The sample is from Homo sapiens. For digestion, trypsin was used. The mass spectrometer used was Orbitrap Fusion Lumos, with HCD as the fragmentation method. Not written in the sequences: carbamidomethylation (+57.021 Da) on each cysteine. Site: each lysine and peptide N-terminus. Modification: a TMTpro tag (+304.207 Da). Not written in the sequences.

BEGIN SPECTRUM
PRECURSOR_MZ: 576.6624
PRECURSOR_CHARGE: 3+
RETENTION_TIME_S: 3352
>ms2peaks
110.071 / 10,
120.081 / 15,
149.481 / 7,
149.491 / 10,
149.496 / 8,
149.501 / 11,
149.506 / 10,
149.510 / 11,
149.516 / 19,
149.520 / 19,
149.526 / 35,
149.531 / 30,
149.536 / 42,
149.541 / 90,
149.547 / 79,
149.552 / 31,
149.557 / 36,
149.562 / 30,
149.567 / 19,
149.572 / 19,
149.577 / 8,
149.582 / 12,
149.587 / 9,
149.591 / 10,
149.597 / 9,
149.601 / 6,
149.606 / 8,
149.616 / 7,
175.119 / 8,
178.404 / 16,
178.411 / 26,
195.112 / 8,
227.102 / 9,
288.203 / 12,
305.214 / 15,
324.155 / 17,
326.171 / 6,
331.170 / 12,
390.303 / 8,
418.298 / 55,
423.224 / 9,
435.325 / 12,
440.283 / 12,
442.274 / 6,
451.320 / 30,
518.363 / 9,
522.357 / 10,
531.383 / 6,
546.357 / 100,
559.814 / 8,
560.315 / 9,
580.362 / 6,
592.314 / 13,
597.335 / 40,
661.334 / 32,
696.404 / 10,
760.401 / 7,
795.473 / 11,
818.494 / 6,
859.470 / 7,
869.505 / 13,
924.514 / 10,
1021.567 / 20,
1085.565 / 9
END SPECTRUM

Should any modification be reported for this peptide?
Modified: yes (oxidation on M9).

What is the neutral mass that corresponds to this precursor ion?
1726.965 Da, from (m/z − 1.00728) × 3.

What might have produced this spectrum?
LQPPEVVPM[+15.9949]ELR - 99%

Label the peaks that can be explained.
175.119  y1
288.203  y2
305.214  tag ion
324.155  int(PPE)
326.171  int(PEV)
331.170  y5(2+)
390.303  a1
418.298  b1
423.224  int(PPEV)
518.363  a2
546.357  b2
597.335  y5-64
661.334  y5
696.404  y6-64
760.401  y6
795.473  y7-64
859.470  y7
869.505  b5
924.514  y8-64
1021.567  y9-64
1085.565  y9

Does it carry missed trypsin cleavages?
No missed cleavages.

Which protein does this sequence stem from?
E3 ubiquitin-protein ligase TRIM11 (TRIM11, Q96F44), residues 259 to 270.

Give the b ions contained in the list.
b1, b2 and b5.

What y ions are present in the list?
y1, y2, y5, y6, y7 and y9.